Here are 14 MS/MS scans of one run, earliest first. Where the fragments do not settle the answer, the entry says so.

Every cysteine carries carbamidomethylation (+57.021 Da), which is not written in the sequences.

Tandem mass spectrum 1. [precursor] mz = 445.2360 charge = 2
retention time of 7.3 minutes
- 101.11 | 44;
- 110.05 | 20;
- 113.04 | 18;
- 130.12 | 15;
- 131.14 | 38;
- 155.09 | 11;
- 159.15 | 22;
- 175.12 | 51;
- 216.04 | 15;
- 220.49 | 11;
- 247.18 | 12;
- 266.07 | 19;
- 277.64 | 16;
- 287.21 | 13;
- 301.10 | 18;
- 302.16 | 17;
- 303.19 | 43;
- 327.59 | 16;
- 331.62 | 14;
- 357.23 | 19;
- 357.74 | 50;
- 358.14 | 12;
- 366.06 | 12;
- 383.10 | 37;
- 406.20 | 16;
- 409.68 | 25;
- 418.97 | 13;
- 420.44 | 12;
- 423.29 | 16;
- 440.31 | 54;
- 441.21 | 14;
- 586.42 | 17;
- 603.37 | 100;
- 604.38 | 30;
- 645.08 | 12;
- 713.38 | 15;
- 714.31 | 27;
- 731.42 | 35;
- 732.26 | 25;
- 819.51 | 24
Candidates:
  ASQYHKR (very high)
Intensity explained: 47%; Cleavages seen: 6 of 6
Ion assignments: 603.37 y4; 440.31 y3; 175.12 y1; 303.19 y2; 131.14 a2; 731.42 y5; 604.38 y4 isotope; 409.68 y6++; 159.15 b2; 110.05 H immonium; 423.29 y3-NH3; 441.21 y3 isotope; 287.21 b3

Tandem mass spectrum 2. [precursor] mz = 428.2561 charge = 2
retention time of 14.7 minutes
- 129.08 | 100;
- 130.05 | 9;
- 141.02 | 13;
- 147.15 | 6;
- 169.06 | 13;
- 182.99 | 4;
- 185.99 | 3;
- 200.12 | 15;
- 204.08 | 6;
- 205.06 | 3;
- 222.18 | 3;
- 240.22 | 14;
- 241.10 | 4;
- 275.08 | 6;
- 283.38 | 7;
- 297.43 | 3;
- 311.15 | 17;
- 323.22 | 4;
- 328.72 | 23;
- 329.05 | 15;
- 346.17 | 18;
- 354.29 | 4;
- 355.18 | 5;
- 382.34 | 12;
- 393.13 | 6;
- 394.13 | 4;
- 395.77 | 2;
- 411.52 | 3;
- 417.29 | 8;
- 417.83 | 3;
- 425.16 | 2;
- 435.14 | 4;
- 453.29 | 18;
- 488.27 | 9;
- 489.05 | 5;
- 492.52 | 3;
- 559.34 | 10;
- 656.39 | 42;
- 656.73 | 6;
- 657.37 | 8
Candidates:
  AKPAAAAAGK (very high)
Intensity explained: 55%; Cleavages seen: 8 of 9
Ion assignments: 129.08 y1-H2O; 656.39 y8; 328.72 y8++; 346.17 y4; 200.12 b2; 559.34 y7; 488.27 y6; 417.29 y5; 275.08 y3; 147.15 y1; 204.08 y2

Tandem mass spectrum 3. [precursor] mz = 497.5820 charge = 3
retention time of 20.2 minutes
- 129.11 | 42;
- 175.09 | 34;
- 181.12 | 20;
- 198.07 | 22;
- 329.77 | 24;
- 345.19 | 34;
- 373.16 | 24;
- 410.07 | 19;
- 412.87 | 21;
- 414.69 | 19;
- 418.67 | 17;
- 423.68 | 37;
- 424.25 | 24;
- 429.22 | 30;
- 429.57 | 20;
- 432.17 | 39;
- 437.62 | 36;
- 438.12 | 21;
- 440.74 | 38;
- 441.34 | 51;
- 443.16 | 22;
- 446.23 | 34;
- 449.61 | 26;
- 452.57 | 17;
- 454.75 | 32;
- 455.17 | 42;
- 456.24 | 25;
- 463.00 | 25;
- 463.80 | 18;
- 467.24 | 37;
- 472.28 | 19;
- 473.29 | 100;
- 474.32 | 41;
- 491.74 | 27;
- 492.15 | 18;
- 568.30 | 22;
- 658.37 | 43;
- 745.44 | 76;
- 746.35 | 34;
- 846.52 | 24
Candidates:
  QNNSNSTSGKQAVR (very high)
Intensity explained: 40%; Cleavages seen: 7 of 13
Ion assignments: 473.29 y4; 745.44 y7; 658.37 y6; 474.32 y4 isotope; 467.24 y9++; 423.68 y8++; 175.09 y1; 345.19 y3; 491.74 parent-H2O+++; 373.16 y7++ or y11-H2O+++; 846.52 y8; 329.77 y6++

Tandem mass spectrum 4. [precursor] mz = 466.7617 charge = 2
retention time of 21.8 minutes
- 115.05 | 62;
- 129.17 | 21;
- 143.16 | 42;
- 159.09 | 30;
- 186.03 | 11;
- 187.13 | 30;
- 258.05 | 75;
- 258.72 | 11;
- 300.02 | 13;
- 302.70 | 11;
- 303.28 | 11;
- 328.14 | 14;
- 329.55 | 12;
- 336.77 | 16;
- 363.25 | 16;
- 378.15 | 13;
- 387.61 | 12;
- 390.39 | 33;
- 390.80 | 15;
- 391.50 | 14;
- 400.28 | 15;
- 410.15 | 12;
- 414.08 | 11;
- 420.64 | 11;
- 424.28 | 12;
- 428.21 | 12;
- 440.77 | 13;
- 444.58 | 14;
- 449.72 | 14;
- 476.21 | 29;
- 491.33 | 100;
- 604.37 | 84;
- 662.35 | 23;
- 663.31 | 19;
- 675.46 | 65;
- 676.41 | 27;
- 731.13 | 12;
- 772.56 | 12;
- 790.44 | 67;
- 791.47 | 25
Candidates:
  AADALTSRK (high)
Intensity explained: 61%; Cleavages seen: 6 of 8
Ion assignments: 491.33 y4; 604.37 y5; 258.05 b3; 790.44 y7; 675.46 y6; 115.05 a2; 143.16 b2; 390.39 y3; 676.41 y6 isotope; 791.47 y7 isotope; 129.17 y1-H2O; 424.28 b5-H2O; 303.28 y2; 302.70 y5++

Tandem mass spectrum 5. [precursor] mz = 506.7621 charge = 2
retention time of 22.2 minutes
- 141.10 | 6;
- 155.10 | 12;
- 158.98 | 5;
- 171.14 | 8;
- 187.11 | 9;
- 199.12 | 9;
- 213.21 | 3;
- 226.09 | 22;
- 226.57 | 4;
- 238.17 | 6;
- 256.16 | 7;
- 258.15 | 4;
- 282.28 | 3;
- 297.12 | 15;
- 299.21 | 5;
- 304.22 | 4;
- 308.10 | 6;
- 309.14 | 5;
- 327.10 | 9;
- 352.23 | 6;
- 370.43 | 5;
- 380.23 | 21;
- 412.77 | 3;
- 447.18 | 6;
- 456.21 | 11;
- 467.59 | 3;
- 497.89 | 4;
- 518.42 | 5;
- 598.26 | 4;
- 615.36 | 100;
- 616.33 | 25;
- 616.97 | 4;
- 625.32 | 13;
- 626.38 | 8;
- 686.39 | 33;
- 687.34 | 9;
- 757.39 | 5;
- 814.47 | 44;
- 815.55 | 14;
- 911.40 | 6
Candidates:
  TPGAAPAGASGR (very high)
Intensity explained: 71%; Cleavages seen: 7 of 11
Ion assignments: 615.36 y7; 814.47 y10; 686.39 y8; 616.33 y7 isotope; 380.23 b5-H2O; 815.55 y10 isotope; 456.21 y11++; 327.10 b4; 199.12 b2; 687.34 y8 isotope; 171.14 a2; 256.16 b3; 238.17 b3-H2O; 308.10 y7++; 447.18 y5; 911.40 y11; 757.39 y9; 299.21 a4; 518.42 y6; 598.26 y7-NH3; 497.89 parent-H2O++

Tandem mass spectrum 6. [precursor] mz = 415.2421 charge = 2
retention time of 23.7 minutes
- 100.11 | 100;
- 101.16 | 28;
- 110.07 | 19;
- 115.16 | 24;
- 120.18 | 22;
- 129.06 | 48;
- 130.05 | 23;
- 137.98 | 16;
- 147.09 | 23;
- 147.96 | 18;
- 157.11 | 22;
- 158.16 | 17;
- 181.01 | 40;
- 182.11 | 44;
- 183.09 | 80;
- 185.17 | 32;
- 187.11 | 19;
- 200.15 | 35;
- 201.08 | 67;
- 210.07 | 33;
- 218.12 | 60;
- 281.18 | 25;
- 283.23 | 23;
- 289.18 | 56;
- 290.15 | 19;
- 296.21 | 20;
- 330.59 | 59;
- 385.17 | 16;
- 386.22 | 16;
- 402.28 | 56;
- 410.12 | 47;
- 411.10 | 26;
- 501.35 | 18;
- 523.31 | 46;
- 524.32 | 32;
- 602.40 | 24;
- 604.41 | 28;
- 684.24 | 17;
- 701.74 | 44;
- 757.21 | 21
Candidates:
  QVAEIAAK (very high)
Intensity explained: 30%; Cleavages seen: 5 of 7
Ion assignments: 218.12 y2; 289.18 y3; 402.28 y4; 129.06 y1-H2O; 523.31 b5-H2O; 200.15 a2; 210.07 b2-H2O; 281.18 b3-H2O; 602.40 y6; 147.09 y1

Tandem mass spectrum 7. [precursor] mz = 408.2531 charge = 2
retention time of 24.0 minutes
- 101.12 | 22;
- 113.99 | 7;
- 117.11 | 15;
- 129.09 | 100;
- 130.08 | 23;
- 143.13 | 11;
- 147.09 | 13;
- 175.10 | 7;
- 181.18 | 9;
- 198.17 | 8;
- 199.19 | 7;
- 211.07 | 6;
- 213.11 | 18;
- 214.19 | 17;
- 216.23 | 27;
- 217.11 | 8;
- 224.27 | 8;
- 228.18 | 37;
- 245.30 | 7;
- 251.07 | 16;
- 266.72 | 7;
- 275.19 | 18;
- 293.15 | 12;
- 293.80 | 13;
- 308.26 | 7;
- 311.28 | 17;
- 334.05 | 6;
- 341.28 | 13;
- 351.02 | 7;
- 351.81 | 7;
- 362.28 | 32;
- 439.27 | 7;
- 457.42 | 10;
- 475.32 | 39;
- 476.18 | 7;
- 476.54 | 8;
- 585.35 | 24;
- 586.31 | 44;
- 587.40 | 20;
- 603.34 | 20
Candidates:
  IVQLQSK (high)
Intensity explained: 49%; Cleavages seen: 5 of 6
Ion assignments: 129.09 y1-H2O; 586.31 y5-NH3; 475.32 y4; 362.28 y3; 585.35 y5-H2O; 587.40 y5-NH3 isotope; 603.34 y5; 213.11 b2; 147.09 y1; 341.28 b3; 476.18 y4 isotope; 351.81 y6++

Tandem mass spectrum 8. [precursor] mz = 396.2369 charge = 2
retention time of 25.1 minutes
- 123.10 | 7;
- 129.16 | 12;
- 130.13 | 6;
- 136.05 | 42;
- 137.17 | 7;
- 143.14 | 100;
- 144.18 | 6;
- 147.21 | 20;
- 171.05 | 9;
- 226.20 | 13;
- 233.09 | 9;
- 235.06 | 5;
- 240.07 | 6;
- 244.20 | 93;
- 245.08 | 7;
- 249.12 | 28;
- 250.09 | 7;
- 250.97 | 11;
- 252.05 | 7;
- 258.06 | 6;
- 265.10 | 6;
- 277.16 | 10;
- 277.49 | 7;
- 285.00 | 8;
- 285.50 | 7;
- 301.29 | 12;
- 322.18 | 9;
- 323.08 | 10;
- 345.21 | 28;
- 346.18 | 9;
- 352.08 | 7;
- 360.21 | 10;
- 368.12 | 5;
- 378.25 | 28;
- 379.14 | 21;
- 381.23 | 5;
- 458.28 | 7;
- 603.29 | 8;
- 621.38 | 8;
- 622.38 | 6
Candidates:
  AVYITPK (high)
Intensity explained: 55%; Cleavages seen: 5 of 6
Ion assignments: 143.14 a2; 244.20 y2; 136.05 Y immonium; 345.21 y3; 147.21 y1; 226.20 y2-H2O; 129.16 y1-H2O; 171.05 b2; 621.38 y5; 603.29 y5-H2O; 458.28 y4

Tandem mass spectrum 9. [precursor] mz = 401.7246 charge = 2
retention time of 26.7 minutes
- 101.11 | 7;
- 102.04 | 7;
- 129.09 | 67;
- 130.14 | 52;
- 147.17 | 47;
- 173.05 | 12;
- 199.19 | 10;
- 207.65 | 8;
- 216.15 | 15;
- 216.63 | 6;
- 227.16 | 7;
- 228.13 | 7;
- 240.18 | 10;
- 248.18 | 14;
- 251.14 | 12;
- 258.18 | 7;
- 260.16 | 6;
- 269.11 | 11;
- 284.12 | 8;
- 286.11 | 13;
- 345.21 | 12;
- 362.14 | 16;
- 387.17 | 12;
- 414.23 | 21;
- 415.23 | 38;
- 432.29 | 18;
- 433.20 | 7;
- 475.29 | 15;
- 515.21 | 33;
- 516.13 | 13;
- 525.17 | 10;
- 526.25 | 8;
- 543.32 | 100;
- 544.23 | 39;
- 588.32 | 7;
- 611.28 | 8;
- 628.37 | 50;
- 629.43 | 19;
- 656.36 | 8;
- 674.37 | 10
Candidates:
  QSQAGALK (very low)
  ERAGELK (very low)
Another sequence also explains some of the peaks.
Ion assignments, taking the likeliest candidate: 543.32 b6; 129.09 y1-H2O; 147.17 y1; 544.23 b6 isotope; 415.23 b4; 216.15 b2; 199.19 b2-NH3; 674.37 y7; 656.36 b7; 101.11 a1; 260.16 y2

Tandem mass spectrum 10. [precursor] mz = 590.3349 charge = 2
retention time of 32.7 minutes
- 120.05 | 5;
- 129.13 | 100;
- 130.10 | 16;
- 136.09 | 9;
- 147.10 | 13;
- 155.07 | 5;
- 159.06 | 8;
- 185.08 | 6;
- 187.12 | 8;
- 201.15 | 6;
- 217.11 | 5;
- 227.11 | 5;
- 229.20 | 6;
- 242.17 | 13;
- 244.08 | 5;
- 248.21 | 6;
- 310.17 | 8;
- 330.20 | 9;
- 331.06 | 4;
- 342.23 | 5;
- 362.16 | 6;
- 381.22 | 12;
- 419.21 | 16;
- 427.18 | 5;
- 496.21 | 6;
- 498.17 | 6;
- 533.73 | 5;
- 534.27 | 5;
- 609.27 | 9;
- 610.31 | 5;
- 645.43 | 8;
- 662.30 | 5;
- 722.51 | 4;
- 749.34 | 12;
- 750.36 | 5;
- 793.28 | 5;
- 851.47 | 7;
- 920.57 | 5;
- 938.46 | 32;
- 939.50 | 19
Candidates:
  LKSEILDAYK (very high)
Intensity explained: 58%; Cleavages seen: 9 of 9
Ion assignments: 129.13 y1-H2O; 938.46 y8; 939.50 y8 isotope; 242.17 b2; 147.10 y1; 381.22 y3; 136.09 Y immonium; 609.27 y5; 310.17 y2; 851.47 y7; 496.21 y4; 920.57 y8-H2O; 533.73 y9++; 722.51 y6

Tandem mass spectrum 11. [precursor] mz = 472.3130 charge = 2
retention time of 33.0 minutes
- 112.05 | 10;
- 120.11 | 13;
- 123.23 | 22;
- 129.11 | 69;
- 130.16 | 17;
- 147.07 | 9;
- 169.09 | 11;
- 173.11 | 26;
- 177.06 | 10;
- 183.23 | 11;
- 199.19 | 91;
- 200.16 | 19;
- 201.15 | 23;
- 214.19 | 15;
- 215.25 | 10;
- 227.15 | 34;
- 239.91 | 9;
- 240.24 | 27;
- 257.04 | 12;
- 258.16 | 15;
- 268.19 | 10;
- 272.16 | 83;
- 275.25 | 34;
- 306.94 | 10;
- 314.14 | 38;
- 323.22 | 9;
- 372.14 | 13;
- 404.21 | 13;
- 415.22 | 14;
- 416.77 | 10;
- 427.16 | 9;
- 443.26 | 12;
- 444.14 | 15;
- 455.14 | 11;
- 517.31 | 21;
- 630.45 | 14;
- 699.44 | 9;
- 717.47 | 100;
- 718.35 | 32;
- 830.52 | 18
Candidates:
  LISILEKK (very high)
Intensity explained: 55%; Cleavages seen: 7 of 7
Ion assignments: 717.47 y6; 199.19 a2; 129.11 y1-H2O; 314.14 b3; 227.15 b2; 275.25 y2; 718.35 y6 isotope; 517.31 y4; 830.52 y7; 258.16 y2-NH3; 630.45 y5; 404.21 y3; 699.44 y6-H2O; 147.07 y1; 427.16 b4

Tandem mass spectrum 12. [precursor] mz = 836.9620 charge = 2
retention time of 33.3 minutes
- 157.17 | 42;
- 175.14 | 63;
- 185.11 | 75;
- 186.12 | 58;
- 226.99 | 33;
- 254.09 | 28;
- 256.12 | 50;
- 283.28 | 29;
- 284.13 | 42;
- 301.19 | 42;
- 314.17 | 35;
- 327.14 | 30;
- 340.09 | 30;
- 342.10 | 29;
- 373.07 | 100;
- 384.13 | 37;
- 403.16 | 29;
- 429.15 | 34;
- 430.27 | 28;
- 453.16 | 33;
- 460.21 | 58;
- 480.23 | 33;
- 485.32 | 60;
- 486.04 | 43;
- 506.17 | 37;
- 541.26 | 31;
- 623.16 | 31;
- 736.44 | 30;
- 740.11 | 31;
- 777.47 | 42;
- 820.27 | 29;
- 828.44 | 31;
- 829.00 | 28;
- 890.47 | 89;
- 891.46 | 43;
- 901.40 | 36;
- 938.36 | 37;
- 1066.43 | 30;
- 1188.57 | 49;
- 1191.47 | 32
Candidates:
  ALGKDPEIILYSPEK (high)
Intensity explained: 29%; Cleavages seen: 6 of 14
Ion assignments: 373.07 y3; 185.11 b2; 485.32 b5; 460.21 y4; 1188.57 y10; 157.17 a2; 623.16 y5; 736.44 y6; 342.10 a4

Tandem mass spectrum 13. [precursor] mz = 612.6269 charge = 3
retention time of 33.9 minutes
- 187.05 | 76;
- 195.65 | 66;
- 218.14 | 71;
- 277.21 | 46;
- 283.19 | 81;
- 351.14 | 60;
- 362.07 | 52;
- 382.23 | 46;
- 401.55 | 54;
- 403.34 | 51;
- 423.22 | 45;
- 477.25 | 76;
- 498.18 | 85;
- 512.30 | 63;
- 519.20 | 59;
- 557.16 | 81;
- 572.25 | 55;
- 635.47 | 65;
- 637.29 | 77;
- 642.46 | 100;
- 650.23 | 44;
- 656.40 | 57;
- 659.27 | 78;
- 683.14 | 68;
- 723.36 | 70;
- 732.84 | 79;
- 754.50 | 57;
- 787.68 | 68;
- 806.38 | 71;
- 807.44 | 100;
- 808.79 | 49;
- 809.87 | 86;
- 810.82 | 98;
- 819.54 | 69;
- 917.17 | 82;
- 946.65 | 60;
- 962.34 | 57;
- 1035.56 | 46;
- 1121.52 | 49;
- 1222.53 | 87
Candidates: not identified

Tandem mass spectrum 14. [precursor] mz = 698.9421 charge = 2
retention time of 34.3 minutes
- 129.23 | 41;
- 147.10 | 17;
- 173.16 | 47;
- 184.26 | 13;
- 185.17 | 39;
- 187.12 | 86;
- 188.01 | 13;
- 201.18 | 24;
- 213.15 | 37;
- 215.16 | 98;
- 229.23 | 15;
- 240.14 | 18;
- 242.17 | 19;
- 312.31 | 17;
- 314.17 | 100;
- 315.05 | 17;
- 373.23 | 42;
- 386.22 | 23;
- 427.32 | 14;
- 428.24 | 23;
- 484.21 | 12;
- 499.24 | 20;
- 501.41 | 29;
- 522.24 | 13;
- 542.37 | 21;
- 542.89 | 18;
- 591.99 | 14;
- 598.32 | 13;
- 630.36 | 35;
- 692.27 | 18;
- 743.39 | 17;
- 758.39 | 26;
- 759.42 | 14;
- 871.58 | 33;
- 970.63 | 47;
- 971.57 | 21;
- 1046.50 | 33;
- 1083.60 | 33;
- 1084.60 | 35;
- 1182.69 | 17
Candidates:
  TLVIVLKEKPEK (very high)
Intensity explained: 56%; Cleavages seen: 9 of 11
Ion assignments: 314.17 b3; 215.16 b2; 187.12 a2; 970.63 y8; 373.23 y3; 630.36 y5; 1083.60 y9; 871.58 y7; 501.41 y4; 758.39 y6; 971.57 y8 isotope; 542.37 y9++; 147.10 y1; 1182.69 y10; 427.32 b4; 591.99 y10++; 759.42 y6 isotope; 484.21 y4-NH3

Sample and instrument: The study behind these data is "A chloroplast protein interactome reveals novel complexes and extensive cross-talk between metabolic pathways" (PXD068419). The sample was sourced from Chlamydomonas reinhardtii. Affinity purification-mass spectrometry of Venus-3xFLAG-tagged chloroplast proteins in Chlamydomonas reinhardtii was used to map chloroplast protein-protein interactions. Each tagged bait line was purified twice from independently grown cultures, and co-purifying proteins were identified by LC-MS/MS. Cryo-ground cells, digitonin solubilization, anti-FLAG magnetic bead pull-down with 3xFLAG peptide elution, short SDS-PAGE, in-gel trypsin digestion; nanoLC C18 30-min gradient, Orbitrap Fusion Lumos DDA positive mode, HCD ion-trap MS2. Conditions of this sample: material: cells; genotype: expressing Venus-3xFLAG-tagged chloroplast protein; treatment: anti-FLAG affinity purification; medium: TP medium, air bubbling, 150 umol photons m-2 s-1 light; extract: FLAG pull-down eluate, in-gel tryptic digest. Enzyme used for proteolysis: trypsin. Tandem mass spectra were obtained on Orbitrap Fusion Lumos. Fragment tolerance: 0.5 m/z.